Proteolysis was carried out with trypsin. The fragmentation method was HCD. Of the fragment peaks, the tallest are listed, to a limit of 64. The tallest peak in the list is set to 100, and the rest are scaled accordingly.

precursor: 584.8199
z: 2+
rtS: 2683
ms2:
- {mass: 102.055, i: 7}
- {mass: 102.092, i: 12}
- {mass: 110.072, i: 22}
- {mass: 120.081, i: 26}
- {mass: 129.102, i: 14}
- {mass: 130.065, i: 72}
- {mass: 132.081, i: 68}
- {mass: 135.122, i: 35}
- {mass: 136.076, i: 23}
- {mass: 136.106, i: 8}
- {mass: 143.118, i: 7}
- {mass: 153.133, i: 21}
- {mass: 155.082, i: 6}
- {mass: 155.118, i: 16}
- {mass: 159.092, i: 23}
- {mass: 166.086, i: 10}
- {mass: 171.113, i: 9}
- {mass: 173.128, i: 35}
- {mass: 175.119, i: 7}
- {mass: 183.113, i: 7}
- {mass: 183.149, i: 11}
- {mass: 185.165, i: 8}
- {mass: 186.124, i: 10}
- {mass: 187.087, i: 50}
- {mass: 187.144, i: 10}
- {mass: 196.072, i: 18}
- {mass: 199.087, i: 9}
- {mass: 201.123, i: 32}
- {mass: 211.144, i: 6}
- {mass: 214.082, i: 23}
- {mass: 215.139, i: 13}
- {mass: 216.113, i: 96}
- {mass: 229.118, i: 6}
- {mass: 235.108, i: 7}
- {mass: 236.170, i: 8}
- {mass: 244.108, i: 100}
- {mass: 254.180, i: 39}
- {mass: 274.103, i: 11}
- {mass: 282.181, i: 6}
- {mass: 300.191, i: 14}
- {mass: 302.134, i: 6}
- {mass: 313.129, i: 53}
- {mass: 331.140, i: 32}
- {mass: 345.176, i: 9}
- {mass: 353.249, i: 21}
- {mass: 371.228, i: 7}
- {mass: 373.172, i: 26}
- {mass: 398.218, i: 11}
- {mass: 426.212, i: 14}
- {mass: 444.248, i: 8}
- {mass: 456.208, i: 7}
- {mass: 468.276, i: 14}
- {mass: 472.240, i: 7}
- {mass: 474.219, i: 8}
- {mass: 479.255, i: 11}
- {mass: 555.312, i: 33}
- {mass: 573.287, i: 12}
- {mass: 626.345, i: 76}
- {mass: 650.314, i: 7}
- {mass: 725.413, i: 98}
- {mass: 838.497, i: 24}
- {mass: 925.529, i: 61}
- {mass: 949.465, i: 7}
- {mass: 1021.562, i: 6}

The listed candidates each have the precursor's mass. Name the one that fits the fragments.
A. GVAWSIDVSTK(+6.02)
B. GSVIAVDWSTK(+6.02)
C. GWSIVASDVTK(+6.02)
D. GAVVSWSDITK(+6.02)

Select C (GWSIVASDVTK(+6.02)). Tally of matched b and y ions: 3 for A, 2 for B, 11 for C and 2 for D.

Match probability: 0.99
Identified fragments:
244.108,b2
725.413,y7
216.113,a2
626.345,y6
925.529,y9
313.129,b3-H2O
254.180,y2
135.122,y1-H2O
173.128,SI-CO internal
555.312,y5
201.123,SI internal
331.140,b3
373.172,VASD internal
838.497,y8
159.092,W immonium
153.133,y1
353.249,y3
426.212,b4-H2O
468.276,y4
300.191,SIV internal
274.103,ASD internal
171.113,VA internal
136.106,y1-NH3
236.170,y2-H2O
183.113,SI-H2O internal
371.228,SIVA internal
143.118,VA-CO internal
282.181,SIV-H2O internal
302.134,SDV internal